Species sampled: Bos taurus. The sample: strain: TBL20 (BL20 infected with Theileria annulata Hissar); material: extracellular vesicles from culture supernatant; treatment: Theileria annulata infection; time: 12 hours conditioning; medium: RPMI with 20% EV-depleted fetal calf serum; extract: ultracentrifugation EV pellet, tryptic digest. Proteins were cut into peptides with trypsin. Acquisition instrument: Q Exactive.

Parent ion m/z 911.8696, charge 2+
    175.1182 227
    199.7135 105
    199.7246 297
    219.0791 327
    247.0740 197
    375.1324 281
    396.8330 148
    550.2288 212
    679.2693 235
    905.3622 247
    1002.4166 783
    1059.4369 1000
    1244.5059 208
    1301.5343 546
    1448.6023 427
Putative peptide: DMQFGGQGPPEEMEDR
Certainty: high
Chemical formula: C74H111N21O29S2
Explained intensity: 90%
Bonds covered: 10 of 15
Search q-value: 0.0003
Protein's organism: Bos taurus
Ions assigned: 175.1182 [y1]; 219.0791 [a2]; 247.0740 [b2]; 375.1324 [b3]; 550.2288 [y4]; 679.2693 [y5]; 905.3622 [y7]; 1002.4166 [y8]; 1059.4369 [y9]; 1244.5059 [y11]; 1301.5343 [y12]; 1448.6023 [y13]